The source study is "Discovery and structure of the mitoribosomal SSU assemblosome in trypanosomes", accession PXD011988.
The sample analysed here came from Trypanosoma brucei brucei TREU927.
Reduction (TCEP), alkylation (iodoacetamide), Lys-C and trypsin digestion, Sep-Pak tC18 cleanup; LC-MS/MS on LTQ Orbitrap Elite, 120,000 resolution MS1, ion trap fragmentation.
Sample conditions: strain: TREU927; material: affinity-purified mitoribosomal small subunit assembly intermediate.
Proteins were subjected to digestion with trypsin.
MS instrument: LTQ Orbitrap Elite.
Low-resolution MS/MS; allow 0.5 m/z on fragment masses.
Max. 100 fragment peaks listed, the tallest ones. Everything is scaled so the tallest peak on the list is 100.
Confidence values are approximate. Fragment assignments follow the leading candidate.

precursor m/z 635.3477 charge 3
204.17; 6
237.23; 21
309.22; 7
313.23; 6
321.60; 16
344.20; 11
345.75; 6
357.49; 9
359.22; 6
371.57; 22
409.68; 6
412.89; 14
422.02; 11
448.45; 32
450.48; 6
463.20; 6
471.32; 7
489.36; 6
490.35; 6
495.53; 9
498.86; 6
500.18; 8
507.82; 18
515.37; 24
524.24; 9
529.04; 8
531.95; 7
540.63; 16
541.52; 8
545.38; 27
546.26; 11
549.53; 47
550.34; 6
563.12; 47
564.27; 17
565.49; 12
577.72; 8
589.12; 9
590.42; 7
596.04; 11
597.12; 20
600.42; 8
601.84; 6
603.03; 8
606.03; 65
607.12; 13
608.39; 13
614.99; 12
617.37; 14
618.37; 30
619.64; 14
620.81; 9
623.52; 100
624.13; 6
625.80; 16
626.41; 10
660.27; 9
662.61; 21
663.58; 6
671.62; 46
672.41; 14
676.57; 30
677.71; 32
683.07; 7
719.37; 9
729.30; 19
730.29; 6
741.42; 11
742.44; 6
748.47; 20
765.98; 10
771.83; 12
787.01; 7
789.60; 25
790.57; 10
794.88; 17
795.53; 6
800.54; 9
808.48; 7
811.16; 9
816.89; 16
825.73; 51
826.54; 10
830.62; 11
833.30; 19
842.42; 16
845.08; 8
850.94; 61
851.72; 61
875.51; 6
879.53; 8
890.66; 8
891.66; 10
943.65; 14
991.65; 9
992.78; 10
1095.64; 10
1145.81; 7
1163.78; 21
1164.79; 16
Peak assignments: {"y2": 204.17, "b2": 237.23, "b7²⁺": 371.57, "b8²⁺": 422.02, "y4": 448.45, "b10-H2O²⁺": 498.86, "b10²⁺": 507.82, "y10²⁺": 531.95, "b5": 545.38, "b5+i": 546.26, "b11-H2O²⁺": 549.53, "b12-H2O²⁺": 606.03, "b12²⁺": 614.99, "b13-H2O²⁺": 662.61, "b13²⁺": 671.62, "y6": 676.57, "y7": 789.60, "y7+i": 790.57, "b15²⁺": 794.88, "y16-H2O²⁺": 825.73, "b16²⁺": 850.94, "b17²⁺": 879.53, "y8": 890.66, "y9": 991.65, "y11": 1163.78, "y11+i": 1164.79}
Best candidate: HVPPNPVTATTILDMLGK (confidence 0.99)
Modifications: none; Molecular formula: C85H142N22O25S; Monoisotopic mass: 1903.0237 Da; Precursor mass error: -1.3 ppm; Matched intensity: 38%; Cleavages seen: 13 of 17; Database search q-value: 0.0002; Source protein: Kinetoplast polyadenylation/uridylation factor 1 (10C8.390, Q587F7); Residues: 705-722; Protein's organism: Trypanosoma brucei; Precursor neutral mass: 1903.021 Da; Stretches of unproven order: H1-V2, P3-N5, P6-V7